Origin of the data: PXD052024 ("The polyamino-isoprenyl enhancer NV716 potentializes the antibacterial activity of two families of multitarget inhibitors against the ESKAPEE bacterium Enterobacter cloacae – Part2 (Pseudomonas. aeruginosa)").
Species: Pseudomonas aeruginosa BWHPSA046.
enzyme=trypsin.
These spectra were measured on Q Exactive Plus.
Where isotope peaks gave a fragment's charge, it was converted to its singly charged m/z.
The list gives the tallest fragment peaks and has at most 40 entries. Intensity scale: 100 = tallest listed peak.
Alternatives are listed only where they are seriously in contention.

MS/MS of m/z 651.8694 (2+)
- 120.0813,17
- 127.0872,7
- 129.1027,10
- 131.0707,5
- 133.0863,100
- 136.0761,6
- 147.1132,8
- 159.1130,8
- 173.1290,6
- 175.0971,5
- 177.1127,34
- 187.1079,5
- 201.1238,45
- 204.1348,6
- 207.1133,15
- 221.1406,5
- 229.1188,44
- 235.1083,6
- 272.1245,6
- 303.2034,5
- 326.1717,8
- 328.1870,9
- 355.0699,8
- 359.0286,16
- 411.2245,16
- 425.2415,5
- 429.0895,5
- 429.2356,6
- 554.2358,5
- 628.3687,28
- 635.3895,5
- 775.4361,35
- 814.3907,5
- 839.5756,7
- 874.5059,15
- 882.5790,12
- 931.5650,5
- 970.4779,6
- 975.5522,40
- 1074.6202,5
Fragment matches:
* 201.1238 = a2+
* 229.1188 = b2+
* 975.5522 = y8+
* 775.4361 = y6+
* 628.3687 = y5+
* 120.0813 = imm F
* 411.2245 = b4-H2O+
* 874.5059 = y7+
* 129.1027 = y1-H2O+
* 328.1870 = b3+
* 147.1132 = y1+
* 429.2356 = b4+
* 1074.6202 = y9+
Match: DLVTVFPE[+57.0215]VVK
Chance of being right: 35%
Lower-ranked matches: DLVTVFPEVVK[+57.0215] (25%)
The peaks do not settle the modification site.